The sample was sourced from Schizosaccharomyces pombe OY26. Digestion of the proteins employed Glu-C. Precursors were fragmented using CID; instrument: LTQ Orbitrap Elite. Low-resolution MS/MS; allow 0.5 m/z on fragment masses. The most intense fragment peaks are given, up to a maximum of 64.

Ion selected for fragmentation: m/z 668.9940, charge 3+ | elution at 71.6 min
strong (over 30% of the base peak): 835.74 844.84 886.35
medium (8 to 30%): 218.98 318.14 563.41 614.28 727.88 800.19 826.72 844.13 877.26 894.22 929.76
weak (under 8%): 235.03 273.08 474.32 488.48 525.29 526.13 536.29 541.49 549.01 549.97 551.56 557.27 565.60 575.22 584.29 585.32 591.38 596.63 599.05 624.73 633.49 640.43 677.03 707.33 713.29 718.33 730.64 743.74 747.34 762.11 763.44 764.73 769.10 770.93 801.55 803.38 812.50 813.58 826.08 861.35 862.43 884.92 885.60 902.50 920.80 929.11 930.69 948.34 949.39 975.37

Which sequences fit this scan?
1) AFVPPKFDQPERDAATSE, 0.99

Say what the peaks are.
ion	m/z
y(15)++	844.84
b(16)++	886.35
b(15)++	835.74
b(17)++	929.76
y(16)++	894.22
b(16)-H2O++ or b(16)-NH3++	877.26
b(15)-H2O++ or b(15)-NH3++	826.72
b(14)++	800.19
y(15)+++	563.41
b(2)+	218.98
b(3)+	318.14
y(2)+	235.03
y(6)-H2O+	575.22
y(13)++	747.34
b(8)+	902.50
y(9)+	975.37
b(6)+	640.43

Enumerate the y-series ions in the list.
y2, y9, y13, y15 and y16.

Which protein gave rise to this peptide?
Sulfite reductase [NADPH] subunit beta (sir1, Q1K9C2), residues 229 to 246.